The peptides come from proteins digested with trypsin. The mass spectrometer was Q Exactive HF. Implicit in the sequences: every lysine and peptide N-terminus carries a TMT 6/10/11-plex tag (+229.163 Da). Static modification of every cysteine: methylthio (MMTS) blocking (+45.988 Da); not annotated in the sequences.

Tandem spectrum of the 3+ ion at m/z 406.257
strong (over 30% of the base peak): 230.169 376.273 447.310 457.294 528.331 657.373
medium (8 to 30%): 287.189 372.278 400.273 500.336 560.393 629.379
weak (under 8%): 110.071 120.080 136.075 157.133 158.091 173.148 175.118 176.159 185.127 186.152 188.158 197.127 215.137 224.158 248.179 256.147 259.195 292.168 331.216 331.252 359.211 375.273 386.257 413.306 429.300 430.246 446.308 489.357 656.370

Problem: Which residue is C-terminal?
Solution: Lysine, written K.

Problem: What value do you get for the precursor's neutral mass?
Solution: Neutral mass: 1215.749 Da; formula: (m/z − 1.00728) × 3.

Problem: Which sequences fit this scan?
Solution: GLGAEIAK (confidence 99%)

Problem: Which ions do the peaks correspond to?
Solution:
* 157.133 = int. IA-CO
* 185.127 = int. IA
* 224.158 = y(2)++
* 230.169 = intact tag
* 259.195 = a(1)+
* 287.189 = b(1)+
* 372.278 = a(2)+
* 376.273 = y(1)+
* 400.273 = b(2)+
* 429.300 = a(3)+
* 447.310 = y(2)+
* 457.294 = b(3)+
* 500.336 = a(4)+
* 528.331 = b(4)+
* 560.393 = y(3)+
* 629.379 = a(5)+
* 657.373 = b(5)+

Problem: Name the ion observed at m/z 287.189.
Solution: m/z: 287.189 | Ion: b(1)+ | Description: the first residue (G), charge 1+

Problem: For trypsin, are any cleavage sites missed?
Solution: The peptide contains none.

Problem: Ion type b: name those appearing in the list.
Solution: b1, b2, b3, b4 and b5.

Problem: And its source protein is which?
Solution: SUMO-activating enzyme subunit 1 (Sae1, Q9R1T2, Mus musculus), residues 50 to 57; it is shared, with other genes numbering 2.